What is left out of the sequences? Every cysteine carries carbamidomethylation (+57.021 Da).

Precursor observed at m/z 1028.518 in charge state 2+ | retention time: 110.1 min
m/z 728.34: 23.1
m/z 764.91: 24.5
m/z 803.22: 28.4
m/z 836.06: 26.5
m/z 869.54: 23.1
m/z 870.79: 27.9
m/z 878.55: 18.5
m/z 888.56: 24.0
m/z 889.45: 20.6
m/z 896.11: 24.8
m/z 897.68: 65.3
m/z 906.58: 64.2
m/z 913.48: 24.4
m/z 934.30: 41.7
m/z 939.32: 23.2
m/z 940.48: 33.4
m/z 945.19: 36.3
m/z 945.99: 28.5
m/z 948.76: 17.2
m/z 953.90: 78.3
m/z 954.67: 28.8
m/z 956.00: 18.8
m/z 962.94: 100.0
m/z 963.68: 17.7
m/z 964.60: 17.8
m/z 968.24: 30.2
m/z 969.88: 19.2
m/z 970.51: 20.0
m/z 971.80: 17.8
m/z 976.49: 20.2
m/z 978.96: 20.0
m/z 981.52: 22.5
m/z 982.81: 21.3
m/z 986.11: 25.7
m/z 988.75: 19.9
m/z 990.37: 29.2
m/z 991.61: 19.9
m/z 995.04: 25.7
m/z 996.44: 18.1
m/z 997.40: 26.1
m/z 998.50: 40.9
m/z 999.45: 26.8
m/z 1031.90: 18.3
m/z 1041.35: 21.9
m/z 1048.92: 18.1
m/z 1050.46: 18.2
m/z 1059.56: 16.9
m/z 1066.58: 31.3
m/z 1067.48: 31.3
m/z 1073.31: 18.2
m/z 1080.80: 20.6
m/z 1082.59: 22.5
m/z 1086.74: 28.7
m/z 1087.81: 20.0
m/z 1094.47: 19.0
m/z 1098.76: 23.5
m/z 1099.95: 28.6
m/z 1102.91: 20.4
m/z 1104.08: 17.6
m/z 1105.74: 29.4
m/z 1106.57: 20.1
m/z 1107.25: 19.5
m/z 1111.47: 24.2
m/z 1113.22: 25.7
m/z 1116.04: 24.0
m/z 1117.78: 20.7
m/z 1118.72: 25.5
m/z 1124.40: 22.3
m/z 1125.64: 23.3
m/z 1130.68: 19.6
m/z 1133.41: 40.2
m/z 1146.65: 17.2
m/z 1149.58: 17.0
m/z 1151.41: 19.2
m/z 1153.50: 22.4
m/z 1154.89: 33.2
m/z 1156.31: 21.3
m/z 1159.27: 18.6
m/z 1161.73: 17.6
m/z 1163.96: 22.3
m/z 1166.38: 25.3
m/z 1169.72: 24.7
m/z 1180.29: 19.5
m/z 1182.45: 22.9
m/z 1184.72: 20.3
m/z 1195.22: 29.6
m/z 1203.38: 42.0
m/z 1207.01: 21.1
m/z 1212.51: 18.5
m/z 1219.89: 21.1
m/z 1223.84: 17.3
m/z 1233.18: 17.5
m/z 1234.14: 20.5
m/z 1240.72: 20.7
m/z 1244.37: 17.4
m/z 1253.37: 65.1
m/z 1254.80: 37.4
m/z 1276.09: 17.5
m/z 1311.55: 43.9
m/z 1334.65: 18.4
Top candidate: DNVGFLVGTSSTRYNEALI
Chance of being right: 99%
PTMs: none | Formula: C90H142N24O31 | Monoisotopic mass: 2055.0273 Da | Matched intensity: 11% | Protein's organism: Schizosaccharomyces pombe | Precursor neutral mass: 2055.021 Da | Order taken from the database: D1-V7, S11-T12, Y14-A17
Fragment matches:
728.34 → b7-NH3+
878.55 → y7+
906.58 → b17++
990.37 → b10+
1066.58 → y9+
1153.50 → y10+
1254.80 → y11+
1311.55 → y12+
1334.65 → b13+

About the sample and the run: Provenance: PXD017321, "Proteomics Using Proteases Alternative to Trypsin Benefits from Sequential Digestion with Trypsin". Material from Schizosaccharomyces pombe OY26 was analysed. The sample: strain: oy26; material: whole cell lysate; extract: in-gel digest with AspN. Proteins were proteolysed with Asp-N. Data were collected with CID fragmentation on LTQ Orbitrap Elite. Fragment masses are of low resolution, good to about 0.5 m/z.